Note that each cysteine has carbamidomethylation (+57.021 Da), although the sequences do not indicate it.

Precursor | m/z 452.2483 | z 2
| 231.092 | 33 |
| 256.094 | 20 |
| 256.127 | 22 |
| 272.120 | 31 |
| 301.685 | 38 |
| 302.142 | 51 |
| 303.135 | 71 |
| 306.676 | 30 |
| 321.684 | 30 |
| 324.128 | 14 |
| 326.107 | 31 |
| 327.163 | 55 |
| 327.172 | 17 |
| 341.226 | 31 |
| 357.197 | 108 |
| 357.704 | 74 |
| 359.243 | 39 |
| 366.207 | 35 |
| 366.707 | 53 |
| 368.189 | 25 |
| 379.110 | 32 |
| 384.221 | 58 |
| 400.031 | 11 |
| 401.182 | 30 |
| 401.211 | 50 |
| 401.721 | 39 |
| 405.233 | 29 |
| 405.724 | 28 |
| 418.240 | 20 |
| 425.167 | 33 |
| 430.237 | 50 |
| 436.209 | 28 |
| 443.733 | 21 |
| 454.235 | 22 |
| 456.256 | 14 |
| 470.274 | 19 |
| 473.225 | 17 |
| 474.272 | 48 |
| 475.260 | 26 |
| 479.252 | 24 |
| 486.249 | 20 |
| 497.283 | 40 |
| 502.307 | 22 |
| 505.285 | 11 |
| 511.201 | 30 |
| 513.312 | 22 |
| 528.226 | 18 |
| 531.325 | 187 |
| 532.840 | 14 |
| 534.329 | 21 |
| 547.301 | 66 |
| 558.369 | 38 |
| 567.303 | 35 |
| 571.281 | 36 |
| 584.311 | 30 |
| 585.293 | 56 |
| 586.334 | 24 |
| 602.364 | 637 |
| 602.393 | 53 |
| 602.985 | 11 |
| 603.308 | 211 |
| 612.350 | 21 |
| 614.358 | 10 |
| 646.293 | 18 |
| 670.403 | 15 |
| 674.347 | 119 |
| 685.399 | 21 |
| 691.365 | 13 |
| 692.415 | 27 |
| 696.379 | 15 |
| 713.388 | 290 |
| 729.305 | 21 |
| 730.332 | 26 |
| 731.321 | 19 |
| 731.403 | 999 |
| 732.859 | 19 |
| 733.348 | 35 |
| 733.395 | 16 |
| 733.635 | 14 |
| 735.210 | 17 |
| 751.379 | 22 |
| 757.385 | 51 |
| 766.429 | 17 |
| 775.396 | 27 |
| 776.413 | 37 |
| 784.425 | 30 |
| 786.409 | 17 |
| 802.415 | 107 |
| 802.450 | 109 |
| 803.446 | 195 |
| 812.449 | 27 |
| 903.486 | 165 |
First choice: TAEALRDK
Probability: 99%
Modified residues: none; Formula: C37H66N12O14; Error: -0.1 ppm; Intensity explained: 52%; Protein match: Carboxypeptidase Q (CCNA_02627, A0A0H3CB13); Protein positions: 28-35; Precursor neutral mass: 902.482 Da; Order not shown by the fragments: none
Assigned peaks:
ion	m/z
y6	731.40
y5	602.36
y6-18	713.39
y4	531.33
precursor	903.49
y7	802.45
y6-18^2	357.20
b7	757.39
y3-17	401.21
y7^2	401.72
y5^2	301.69
y6^2	366.21
b6^2	321.68
y7-18	784.43
y4-18	513.31
precursor-17^2	443.73
y3	418.24
b5	486.25
int EALR	470.27
int ALRD	456.26

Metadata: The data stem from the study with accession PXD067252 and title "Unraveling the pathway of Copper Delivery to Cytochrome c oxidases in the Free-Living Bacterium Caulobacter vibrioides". Taxonomy: Caulobacter vibrioides NA1000. Enzyme: trypsin. MS instrument: timsTOF Pro.